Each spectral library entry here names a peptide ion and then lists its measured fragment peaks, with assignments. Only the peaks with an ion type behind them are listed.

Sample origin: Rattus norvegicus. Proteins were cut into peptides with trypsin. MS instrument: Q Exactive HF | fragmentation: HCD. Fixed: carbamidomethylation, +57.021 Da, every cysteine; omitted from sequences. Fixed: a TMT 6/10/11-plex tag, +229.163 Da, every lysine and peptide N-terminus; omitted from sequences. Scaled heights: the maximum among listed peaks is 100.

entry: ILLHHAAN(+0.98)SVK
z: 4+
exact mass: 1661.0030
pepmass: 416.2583
 mass/charge       I(rel)          Ion
--------------------------------------
     110.072           41   immonium H
     159.112            3   int(SV-CO)
     181.108            1   int(HA-CO)
     187.108            2      int(SV)
     209.104            5      int(HA)
     230.171           13   intact tag
     280.140            2     int(HAA)
     315.259            3           a1
     343.255            6           b1
     359.248            3       y1-NH3
     367.547            1        b8+++
     376.276          100           y1
     395.168            2 int(HAAN(+0.98))
     422.275           16         b5++
     456.341            6           b2
     457.794           20         b6++
     475.345           11           y2
     493.311           10         b7++
     550.824            4         b8++
     562.375            3           y3
     569.423           12           b3
     585.335            7     b9-H2O++
     594.340            6         b9++
     678.489            5           a4
     706.485           26           b4
Confidence: 99%

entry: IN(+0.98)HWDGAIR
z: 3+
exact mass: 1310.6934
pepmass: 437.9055
 mass/charge       I(rel)          Ion
--------------------------------------
     110.072          100   immonium H
     112.087            4 immonium R-NH3
     158.093            8       y1-NH3
     159.092           49   immonium W
     175.119           35           y1
     230.171           26   intact tag
     244.094            2     int(DGA)
     266.151            3         y5++
     271.177            5       y2-NH3
     288.203            3           y2
     289.169            2     b3-H2O++
     298.174           11         b3++
     315.259            3           a1
     343.258            5           b1
     350.677            5     y6-NH3++
     359.244            3           y3
     416.263           31           y4
     427.721            2         y7++
     448.731            4         b5++
     458.282           42           b2
     514.268            2       y5-NH3
     531.289           32           y5
     577.335            5       b3-H2O
     595.342           25           b3
Confidence: 99%

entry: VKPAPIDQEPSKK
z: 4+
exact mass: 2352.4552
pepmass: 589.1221
 mass/charge       I(rel)          Ion
--------------------------------------
     102.056            6   immonium E
     230.170           56   intact tag
     301.244            8           a1
     326.173           12     int(PID)
     329.239           14           b1
     343.751           50         b2++
     376.277           26           y1
     392.278            5         b3++
     427.798           80         b4++
     459.313          100         y4++
     500.628            5        y9+++
     523.840           11         y5++
     532.867           18         b6++
     578.857            8     y6-H2O++
     579.356           20     y6-NH3++
     584.619           16 precursor-H2O++++
     584.868           13 precursor-NH3++++
     645.378           30         y7++
     654.408           10         b8++
     654.906           11    b8++ iso1
     675.752           13       y12+++
     686.503           11           b2
     701.920           11         y8++
     718.929           49         b9++
     750.443           45         y9++
     750.947           48    y9++ iso1
     785.956            5        y10++
     786.454            5   y10++ iso1
     834.495           33        y11++
     854.585           13           b4
     917.624           24           y4
Confidence: 99%

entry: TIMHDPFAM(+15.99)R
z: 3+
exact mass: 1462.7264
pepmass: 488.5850
 mass/charge       I(rel)          Ion
--------------------------------------
     104.053            6   immonium M
     110.072          100   immonium H
     112.087            5 immonium R-NH3
     120.081           36   immonium F
     158.093            5       y1-NH3
     175.119           25           y1
     230.171           41   intact tag
     287.162            3   y5-CH4SO++
     319.162            3         y5++
     329.194            3     y3-CH4SO
     331.218            5           b1
     356.704            5         b4++
     393.194            2           y3
     414.219           18         b5++
     444.305           17           b2
     467.252            2 precursor-CH4SO+++
     547.349            3           a3
     573.316           36     y5-CH4SO
     575.343           37           b3
     637.312           12           y5
     827.425            3           b5
Confidence: 95%